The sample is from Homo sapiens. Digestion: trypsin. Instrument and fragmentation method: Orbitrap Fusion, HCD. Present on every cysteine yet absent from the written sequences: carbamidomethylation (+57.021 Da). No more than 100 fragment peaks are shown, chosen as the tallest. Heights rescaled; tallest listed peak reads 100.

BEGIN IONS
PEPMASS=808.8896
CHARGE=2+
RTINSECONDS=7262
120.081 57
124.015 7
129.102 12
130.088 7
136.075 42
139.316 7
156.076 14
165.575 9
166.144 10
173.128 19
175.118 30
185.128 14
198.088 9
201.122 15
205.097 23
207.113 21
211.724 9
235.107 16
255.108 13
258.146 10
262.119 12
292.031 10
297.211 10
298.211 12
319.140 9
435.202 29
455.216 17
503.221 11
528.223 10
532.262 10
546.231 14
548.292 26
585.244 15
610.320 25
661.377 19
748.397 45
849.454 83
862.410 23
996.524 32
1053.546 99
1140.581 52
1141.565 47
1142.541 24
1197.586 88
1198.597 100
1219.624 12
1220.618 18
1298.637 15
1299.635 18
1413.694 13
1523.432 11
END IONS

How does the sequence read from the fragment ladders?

The precursor sits at m/z 808.8896 with charge 2+, so the neutral mass is 1615.765 Da.

y series read C-terminus first; origin at water plus a proton (19.018):
y1 175.118: +156.100 = R
y3 435.202: +260.084 = a gap that could be E + M
y4 548.292: +113.090 = L/I
y5 661.377: +113.085 = L/I
y6 748.397: +87.020 = S
y7 849.454: +101.057 = T
y8 996.524: +147.070 = F
y9 1053.546: +57.022 = G
y10 1140.581: +87.035 = S
y11 1197.586: +57.005 = G
y12 1298.637: +101.051 = T
Step from the final y ion to the whole peptide (MH+): 318.13 = a stretch of undetermined residues

b series read N-terminus first; origin at a proton (1.007):
b2 205.097: +204.090 = a gap that could be F + G
b3 262.119: +57.022 = G
b4 319.140: +57.021 = G

These singly charged ions give only part of the sequence: <204.090>GGTGSGFTSLL<260.084>R. Leu and Ile weigh the same, so both are written L.

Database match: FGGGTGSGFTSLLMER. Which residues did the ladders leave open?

FG weighs 204.090, for the gap of 204.090.
ME weighs 260.083, for the gap of 260.084.
Whole peptide: calculated 1615.766 Da, measured 1615.765.

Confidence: secure, 99%
Annotated peaks: 1198.597: y11 M+1, 1053.546: y9, 1197.586: y11, 849.454: y7, 120.081: immonium F, 1140.581: y10, 748.397: y6, 996.524: y8, 175.118: y1, 435.202: y3, 548.292: y4, 205.097: b2, 661.377: y5, 173.128: internal SL-CO, 1299.635: y12 M+1, 201.122: internal SL, 1298.637: y12, 546.231: b7-H2O, 262.119: b3, 319.140: b4